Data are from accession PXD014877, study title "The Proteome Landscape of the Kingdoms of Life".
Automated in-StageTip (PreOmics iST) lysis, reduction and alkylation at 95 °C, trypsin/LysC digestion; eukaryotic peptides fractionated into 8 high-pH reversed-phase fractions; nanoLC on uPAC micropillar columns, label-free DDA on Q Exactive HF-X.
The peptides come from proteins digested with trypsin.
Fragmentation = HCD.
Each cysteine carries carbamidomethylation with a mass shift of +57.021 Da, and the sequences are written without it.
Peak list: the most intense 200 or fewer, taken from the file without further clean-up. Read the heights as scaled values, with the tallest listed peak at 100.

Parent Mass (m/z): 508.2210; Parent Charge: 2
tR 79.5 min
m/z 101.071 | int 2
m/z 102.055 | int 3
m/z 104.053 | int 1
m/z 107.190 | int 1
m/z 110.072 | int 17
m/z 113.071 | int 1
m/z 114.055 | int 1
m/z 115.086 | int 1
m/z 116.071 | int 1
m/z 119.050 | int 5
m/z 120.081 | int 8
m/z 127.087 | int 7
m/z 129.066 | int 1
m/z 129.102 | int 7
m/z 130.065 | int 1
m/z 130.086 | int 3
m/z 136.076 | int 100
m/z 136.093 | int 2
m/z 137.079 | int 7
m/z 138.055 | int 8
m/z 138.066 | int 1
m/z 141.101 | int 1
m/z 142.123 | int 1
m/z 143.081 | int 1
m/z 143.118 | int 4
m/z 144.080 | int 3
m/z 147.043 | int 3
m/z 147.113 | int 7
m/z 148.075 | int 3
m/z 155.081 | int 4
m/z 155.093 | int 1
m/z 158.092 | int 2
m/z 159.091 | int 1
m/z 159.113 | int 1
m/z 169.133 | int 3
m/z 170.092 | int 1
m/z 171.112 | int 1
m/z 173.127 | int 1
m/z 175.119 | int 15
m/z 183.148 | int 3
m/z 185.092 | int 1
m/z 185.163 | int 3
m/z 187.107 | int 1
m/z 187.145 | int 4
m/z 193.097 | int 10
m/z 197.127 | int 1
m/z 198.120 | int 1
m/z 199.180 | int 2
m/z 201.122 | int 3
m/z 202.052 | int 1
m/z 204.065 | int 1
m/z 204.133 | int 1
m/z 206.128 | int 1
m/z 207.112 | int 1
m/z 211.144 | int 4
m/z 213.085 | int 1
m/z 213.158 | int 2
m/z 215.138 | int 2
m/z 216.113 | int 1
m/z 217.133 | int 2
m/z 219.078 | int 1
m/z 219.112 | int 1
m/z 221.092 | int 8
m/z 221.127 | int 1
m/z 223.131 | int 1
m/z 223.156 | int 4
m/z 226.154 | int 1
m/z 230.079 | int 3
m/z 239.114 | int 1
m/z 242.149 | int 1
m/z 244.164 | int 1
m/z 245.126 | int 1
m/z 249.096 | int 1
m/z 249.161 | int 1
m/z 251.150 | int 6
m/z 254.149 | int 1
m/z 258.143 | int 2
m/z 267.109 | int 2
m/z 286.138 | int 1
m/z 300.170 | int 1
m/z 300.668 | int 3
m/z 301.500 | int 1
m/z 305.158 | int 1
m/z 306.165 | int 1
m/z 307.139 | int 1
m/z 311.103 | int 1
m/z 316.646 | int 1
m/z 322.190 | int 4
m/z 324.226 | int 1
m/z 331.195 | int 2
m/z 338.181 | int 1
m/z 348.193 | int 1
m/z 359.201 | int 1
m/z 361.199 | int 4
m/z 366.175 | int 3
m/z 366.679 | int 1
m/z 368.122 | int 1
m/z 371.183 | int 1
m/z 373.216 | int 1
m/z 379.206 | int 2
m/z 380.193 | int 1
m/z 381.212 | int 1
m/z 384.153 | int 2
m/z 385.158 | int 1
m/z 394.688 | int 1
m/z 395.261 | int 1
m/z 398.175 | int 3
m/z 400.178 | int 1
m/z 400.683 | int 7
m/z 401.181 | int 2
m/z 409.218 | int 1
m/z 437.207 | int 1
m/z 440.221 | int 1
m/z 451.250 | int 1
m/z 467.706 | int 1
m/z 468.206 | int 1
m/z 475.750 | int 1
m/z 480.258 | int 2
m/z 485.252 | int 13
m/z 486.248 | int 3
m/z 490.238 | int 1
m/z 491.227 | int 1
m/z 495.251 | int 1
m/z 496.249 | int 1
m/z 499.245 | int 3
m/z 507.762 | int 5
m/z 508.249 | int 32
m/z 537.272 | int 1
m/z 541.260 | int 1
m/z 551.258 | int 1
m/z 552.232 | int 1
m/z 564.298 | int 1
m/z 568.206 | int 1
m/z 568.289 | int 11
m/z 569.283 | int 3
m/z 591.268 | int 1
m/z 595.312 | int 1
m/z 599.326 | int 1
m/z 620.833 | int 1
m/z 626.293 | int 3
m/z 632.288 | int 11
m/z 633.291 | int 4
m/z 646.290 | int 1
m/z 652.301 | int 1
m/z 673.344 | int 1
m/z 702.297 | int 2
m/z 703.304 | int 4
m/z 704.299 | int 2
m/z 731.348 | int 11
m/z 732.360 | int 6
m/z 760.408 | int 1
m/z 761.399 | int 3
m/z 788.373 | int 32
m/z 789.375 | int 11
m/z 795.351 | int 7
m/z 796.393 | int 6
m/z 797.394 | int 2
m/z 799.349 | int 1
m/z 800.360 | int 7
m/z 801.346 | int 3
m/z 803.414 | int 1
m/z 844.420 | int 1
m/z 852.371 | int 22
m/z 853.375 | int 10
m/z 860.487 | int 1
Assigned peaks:
175.119: y(1) +R
322.190: y(2) +F
485.252: y(3) +Y
632.288: y(4) +M[Oxidation]
316.646: y(4)++
795.351: y(5) +Y
398.175: y(5)++
852.371: y(6) +G
221.092: b(2) +YG
384.153: b(3) +Y
158.092: y(1)-NH3
305.158: y(2)-NH3
568.289: y(4)-CH4SO
731.348: y(5)-CH4SO
788.373: y(6)-CH4SO
193.097: a(2)
104.053: imm M
120.081: imm F
136.076: imm Y
137.079: imm Y iso1
385.158: b(3) iso1
633.291: y(4) iso1
789.375: y(6)-CH4SO iso1
853.375: y(6) iso1
Suggested sequence: YGYM[Oxidation]YFR
Confidence in the match: very strong
Modified residues: oxidation on M4
Elemental formula: C49H62N10O12S
Calculated mass: 1014.4269 Da
Precursor error: +0.5 ppm
Share of listed intensity explained: 49%
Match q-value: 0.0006
Protein match: Arachidonate--CoA ligase (SLC27A4, A0A8V1ABS5)
Protein positions: 533-539
Precursor neutral mass: 1014.427 Da
Order not fixed by the main ion series: none